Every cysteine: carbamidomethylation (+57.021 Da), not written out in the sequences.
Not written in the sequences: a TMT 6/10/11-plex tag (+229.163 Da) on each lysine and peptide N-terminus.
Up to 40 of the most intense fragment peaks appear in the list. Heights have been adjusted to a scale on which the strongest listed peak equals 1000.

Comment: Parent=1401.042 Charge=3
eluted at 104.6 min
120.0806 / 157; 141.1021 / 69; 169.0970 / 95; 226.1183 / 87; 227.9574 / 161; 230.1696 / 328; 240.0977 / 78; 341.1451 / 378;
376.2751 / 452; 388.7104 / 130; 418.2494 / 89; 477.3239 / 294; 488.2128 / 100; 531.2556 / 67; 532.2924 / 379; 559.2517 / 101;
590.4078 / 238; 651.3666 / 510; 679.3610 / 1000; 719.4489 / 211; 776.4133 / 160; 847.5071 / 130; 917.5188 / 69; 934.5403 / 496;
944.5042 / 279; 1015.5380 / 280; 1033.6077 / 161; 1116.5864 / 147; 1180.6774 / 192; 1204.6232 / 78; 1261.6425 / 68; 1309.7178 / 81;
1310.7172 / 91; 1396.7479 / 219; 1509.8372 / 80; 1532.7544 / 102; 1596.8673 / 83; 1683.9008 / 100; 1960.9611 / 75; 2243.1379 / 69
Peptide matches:
  STNFPPAATSGGSGAVEQAPAGDFASSLSEFVSQELTK [0.99]
Formula: C178[13C]8H288N44[15N]2O64
Calculated mass: 4200.0905 Da
Intensity explained: 91%
Protein match: LD07532p (wal, Q7KLW5)
Species: Drosophila melanogaster
Observed mass: 4200.104 Da
Order taken from the database: S1-T2, P6-A7, S10-A15, V16-A25
Assignments:
376.2751 y1
477.3239 y2
590.4078 y3
719.4489 y4
847.5071 y5
934.5403 y6
1033.6077 y7
1180.6774 y8
1309.7178 y9
1396.7479 y10
1509.8372 y11
1596.8673 y12
1683.9008 y13
418.2494 b2
532.2924 b3
679.3610 b4
776.4133 b5
944.5042 b7
1015.5380 b8
1116.5864 b9
1532.7544 b15
917.5188 y6-NH3
651.3666 a4
141.1021 internal PA-CO
169.0970 internal PA
226.1183 internal PAG
341.1451 internal PAGD
488.2128 internal PAGDF
559.2517 internal PAGDFA
120.0806 F immonium
230.1696 cleaved tag
1310.7172 y9+i

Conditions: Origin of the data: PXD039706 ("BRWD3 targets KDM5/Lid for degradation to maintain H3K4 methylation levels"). This sample is of Drosophila melanogaster origin. The sample: material: embryos; time: 18-24 h after egg laying; extract: anti-HA immunoprecipitation; mixed conditions: BRWD3-HA IP and Oregon-R control IP, 3 replicates each. Enzyme: trypsin. Data were collected with HCD fragmentation on Orbitrap Fusion.